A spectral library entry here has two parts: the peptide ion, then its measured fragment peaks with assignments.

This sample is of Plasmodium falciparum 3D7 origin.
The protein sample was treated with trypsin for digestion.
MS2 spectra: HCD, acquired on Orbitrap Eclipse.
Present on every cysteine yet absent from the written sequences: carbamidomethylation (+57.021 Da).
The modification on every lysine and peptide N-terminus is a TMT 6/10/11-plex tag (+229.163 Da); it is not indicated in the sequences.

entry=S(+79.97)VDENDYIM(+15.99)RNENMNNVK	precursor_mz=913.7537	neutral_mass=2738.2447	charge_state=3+
n;Ion m/z;rel_int [%];Ion
1;110.071;7;
2;136.076;11;imm. Y
3;156.123;3;
4;159.133;3;
5;173.150;18;
6;175.156;10;
7;176.160;14;
8;181.578;3;
9;181.585;3;
10;186.153;7;
11;188.160;10;
12;229.167;3;
13;230.170;100;whole tag
14;244.093;3;
15;248.181;5;
16;273.212;3;
17;289.207;4;
18;299.192;13;
19;313.244;3;
20;316.218;3;
21;317.202;7;
22;331.254;3;
23;343.254;3;
24;344.213;7;
25;370.265;5;
26;376.276;35;y1
27;388.276;2;
28;397.169;5;b1
29;398.260;6;b2-H3PO4
30;415.287;4;
31;443.281;3;
32;447.313;3;
33;475.344;7;y2
34;490.319;3;
35;513.287;11;b3-H3PO4
36;531.298;10;
37;559.329;6;
38;589.388;5;y3
39;611.264;4;b3
40;619.362;3;
41;660.341;3;
42;703.430;5;y4
43;716.373;3;
44;834.471;3;y5
45;853.946;6;
46;854.445;10;
47;860.097;9;
48;866.101;12;
49;871.399;11;b6-H3PO4
50;881.445;2;
51;889.410;9;
52;948.514;4;y6
53;969.376;4;b6
54;1006.468;3;
55;1024.490;3;
56;1034.462;4;b7-H3PO4
57;1052.472;5;
58;1166.555;3;
59;1175.562;4;
60;1191.594;3;y8
61;1202.068;3;
62;1202.568;5;
63;1211.080;3;
64;1550.756;2;
ID confidence: high

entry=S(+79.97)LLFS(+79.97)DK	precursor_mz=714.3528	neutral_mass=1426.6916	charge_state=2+
n;Ion m/z;rel_int [%];Ion
1;110.071;4;
2;120.081;3;imm. F
3;173.150;25;
4;175.156;11;
5;176.160;12;
6;181.579;8;
7;186.153;7;
8;188.160;6;
9;230.170;100;whole tag
10;240.133;4;
11;248.181;3;
12;289.207;3;
13;299.192;29;
14;313.244;3;
15;317.202;8;
16;330.270;5;
17;376.276;52;y1
18;384.281;9;
19;397.169;14;b1
20;402.292;4;
21;412.276;26;b2-H3PO4
22;430.286;9;
23;491.303;9;y2
24;497.365;4;
25;525.360;10;b3-H3PO4
26;543.371;10;
27;560.324;15;y3-H3PO4
28;578.335;4;
29;595.342;4;a3
30;601.314;8;
31;602.379;5;
32;607.371;7;
33;616.376;68;
34;623.336;6;b3
35;625.382;99;
36;634.387;18;
37;665.365;16;p-H3PO4++
38;672.429;4;b4-H3PO4
39;674.370;9;
40;686.404;5;
41;690.439;4;
42;707.393;33;y4-H3PO4
43;725.403;4;
44;741.449;3;
45;820.476;15;y5-H3PO4
46;830.459;4;
47;856.476;11;
48;874.487;18;
49;892.497;5;
50;933.560;10;y6-H3PO4
51;1002.582;15;
52;1020.593;6;
53;1044.593;5;
54;1046.600;6;
55;1056.594;6;
56;1057.596;7;
57;1059.603;15;
58;1073.618;3;
59;1074.616;9;
60;1076.628;11;
61;1077.622;14;
62;1091.629;4;
63;1092.629;7;
64;1094.639;11;
ID confidence: fairly high

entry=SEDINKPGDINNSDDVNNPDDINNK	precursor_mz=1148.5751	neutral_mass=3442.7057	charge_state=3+
n;Ion m/z;rel_int [%];Ion
1;159.133;2;
2;173.149;4;
3;175.156;2;
4;176.160;5;
5;181.581;5;
6;184.072;2;
7;186.153;6;
8;188.160;8;
9;213.087;2;
10;229.093;2;
11;229.167;3;
12;230.170;100;whole tag
13;248.181;2;
14;270.108;4;int. PGD
15;273.212;2;
16;289.207;3;a1
17;293.077;2;
18;313.244;5;
19;317.202;5;b1
20;328.114;10;int. PDD
21;330.270;3;
22;344.213;2;
23;355.198;2;
24;376.276;13;y1
25;386.260;2;
26;413.203;2;
27;418.250;4;a2
28;446.245;6;b2
29;457.278;2;
30;459.240;4;
31;472.308;3;y2-H2O
32;473.292;3;y2-NH3
33;489.287;4;
34;490.318;10;y2
35;559.335;4;
36;561.272;34;b3
37;573.332;4;b6++
38;587.335;2;y3-NH3
39;588.282;2;
40;604.361;11;y3
41;627.366;2;int. KPGD
42;674.355;5;b4
43;707.882;12;b9++
44;717.325;3;
45;717.445;8;y4
46;741.409;2;
47;760.403;2;a5
48;788.398;9;b5
49;805.424;7;
50;821.947;2;
51;831.367;2;
52;832.472;5;y5
53;854.492;2;
54;988.528;2;
55;990.537;2;
56;991.538;2;
57;1027.528;2;y7-NH3
58;1037.010;2;b15++
59;1037.510;3;b15++ M+1
60;1044.550;7;y7
61;1117.658;3;a6
62;1145.653;3;b6
63;1259.637;2;
64;1414.752;2;b9
ID confidence: high

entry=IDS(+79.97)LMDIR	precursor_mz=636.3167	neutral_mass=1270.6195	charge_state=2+
n;Ion m/z;rel_int [%];Ion
1;110.071;4;
2;112.087;1;imm. R-NH3
3;115.087;1;
4;116.071;1;
5;120.081;1;
6;133.086;2;
7;136.062;2;
8;136.076;1;
9;156.113;4;
10;158.092;3;y1-NH3
11;173.149;2;
12;175.119;24;y1
13;175.156;2;
14;176.159;2;
15;181.582;8;
16;186.153;1;
17;188.160;2;
18;201.123;3;int. DI-CO
19;229.118;1;int. DI
20;230.170;32;whole tag
21;247.075;1;int. MD
22;253.166;3;
23;270.145;1;
24;270.192;1;y2-H2O
25;271.176;8;y2-NH3
26;288.203;100;y2
27;298.139;2;
28;298.187;2;
29;306.699;2;
30;315.259;7;a1
31;343.254;8;b1
32;360.281;2;
33;368.193;1;
34;376.275;3;
35;386.203;1;y3-NH3
36;403.230;1;y3
37;458.281;14;b2
38;527.302;10;b3-H3PO4
39;545.312;3;
40;578.322;1;
41;587.328;17;p-H3PO4++
42;596.333;12;
43;612.391;5;
44;630.402;2;
45;640.386;12;b4-H3PO4
46;647.354;2;y5
47;658.396;4;
48;716.375;5;y6-H3PO4
49;734.385;2;
50;743.432;2;
51;771.426;4;b5-H3PO4
52;789.436;3;
53;814.468;3;
54;831.402;4;y7-H3PO4
55;868.442;1;
56;886.453;35;b6-H3PO4
57;904.463;18;
58;944.486;1;
59;984.428;2;b6
60;999.499;1;
61;1015.522;3;
62;1016.522;8;
63;1018.533;3;
64;1034.531;2;
ID confidence: high